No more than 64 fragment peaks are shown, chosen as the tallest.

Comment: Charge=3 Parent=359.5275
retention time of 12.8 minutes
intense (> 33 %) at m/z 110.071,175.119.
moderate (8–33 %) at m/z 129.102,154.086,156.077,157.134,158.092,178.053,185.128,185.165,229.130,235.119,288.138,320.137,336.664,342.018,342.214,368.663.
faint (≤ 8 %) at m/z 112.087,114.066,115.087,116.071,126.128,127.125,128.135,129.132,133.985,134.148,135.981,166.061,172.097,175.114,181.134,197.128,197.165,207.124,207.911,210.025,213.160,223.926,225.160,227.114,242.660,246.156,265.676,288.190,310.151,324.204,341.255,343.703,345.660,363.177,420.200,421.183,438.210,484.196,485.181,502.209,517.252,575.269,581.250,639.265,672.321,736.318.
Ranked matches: {"KLVPHQM(+15.99)AH": 0.99}
Elemental formula: C47H77N15O12S
Theoretical neutral mass: 1075.5597 Da
Error: +0.9 ppm
Explained intensity: 36%
Precursor neutral mass: 1075.561 Da
Order taken from the database: K1-V3, Q6-M7
Marked peaks:
- 110.071: Imm-H
- 156.077: y1
- 225.160: b2-NH3
- 227.114: y2
- 288.138: y5-CH4SO++
- 288.190: b5++
- 310.151: y3-CH4SO
- 320.137: y5++
- 336.664: y6-CH4SO++
- 341.255: b3
- 343.703: b6-NH3++
- 363.177: internal PHQ
- 368.663: y6++
- 438.210: y4-CH4SO
- 484.196: y4-H2O
- 485.181: y4-NH3
- 502.209: y4
- 575.269: y5-CH4SO
- 581.250: internal PHQM(+15.99)A
- 639.265: y5
- 672.321: y6-CH4SO
- 736.318: y6

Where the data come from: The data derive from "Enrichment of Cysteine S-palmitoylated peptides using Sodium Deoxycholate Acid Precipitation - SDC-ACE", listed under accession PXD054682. The study covers Acyrthosiphon pisum and Mus musculus. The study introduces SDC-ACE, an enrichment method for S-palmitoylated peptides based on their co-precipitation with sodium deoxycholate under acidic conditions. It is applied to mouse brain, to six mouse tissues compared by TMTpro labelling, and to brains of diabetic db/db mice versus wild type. Carbonate membrane enrichment, NEM blocking of free cysteines, Lys-C/trypsin digestion, TMTpro labelling, SDC acid precipitation, DTT de-palmitoylation and iodoacetamide alkylation, high-pH RP fractionation into 20 fractions; nanoLC C18, Orbitrap Exploris 480, HCD. Sample details: material: tissue membrane protein fraction (pooled TMT mix of six tissues); tmt channels: kidney, heart, brain, liver, brown adipose tissue, white adipose tissue (2 replicates each), tissue mixture; extract: SDC-ACE enriched de-palmitoylated peptides; method: TMTpro labelling, high pH RP fractionation, Orbitrap Exploris 480, HCD; fraction: high pH fraction 02. Proteins were subjected to digestion with trypsin. Fragmentation type: HCD.